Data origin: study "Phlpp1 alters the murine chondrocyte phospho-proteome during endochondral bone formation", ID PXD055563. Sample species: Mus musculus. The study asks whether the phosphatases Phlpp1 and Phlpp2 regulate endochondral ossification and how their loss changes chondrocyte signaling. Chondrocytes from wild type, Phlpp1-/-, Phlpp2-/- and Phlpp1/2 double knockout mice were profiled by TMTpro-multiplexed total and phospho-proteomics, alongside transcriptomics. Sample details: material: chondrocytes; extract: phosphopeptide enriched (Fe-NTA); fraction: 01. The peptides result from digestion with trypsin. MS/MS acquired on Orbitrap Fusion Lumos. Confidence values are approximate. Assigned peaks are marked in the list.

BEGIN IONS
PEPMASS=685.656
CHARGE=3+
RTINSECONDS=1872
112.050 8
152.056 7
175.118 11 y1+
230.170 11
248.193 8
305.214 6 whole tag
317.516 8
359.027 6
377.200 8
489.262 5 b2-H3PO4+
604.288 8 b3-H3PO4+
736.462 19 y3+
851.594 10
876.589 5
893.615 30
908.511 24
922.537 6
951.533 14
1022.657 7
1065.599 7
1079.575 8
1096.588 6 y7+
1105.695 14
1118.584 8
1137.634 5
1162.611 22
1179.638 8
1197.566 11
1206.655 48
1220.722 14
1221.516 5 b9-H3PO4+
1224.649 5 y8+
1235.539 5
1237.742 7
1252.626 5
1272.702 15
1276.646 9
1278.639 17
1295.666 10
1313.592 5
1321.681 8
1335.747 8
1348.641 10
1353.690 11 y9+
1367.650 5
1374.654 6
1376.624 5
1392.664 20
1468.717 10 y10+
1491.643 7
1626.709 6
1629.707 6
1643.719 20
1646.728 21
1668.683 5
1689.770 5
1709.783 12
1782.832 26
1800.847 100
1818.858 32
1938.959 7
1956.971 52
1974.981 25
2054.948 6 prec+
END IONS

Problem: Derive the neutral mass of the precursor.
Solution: In daltons, 2053.946, from (m/z − 1.00728) × 3.

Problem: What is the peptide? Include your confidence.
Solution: [TMTpro]-S[Phospho]DDEQSSADK[TMTpro]ER
Posterior probability: 99%

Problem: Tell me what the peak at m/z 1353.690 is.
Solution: The identity of the m/z 1353.690 peak is y9+: the last 9 residues (EQSSADKER), charge 1+.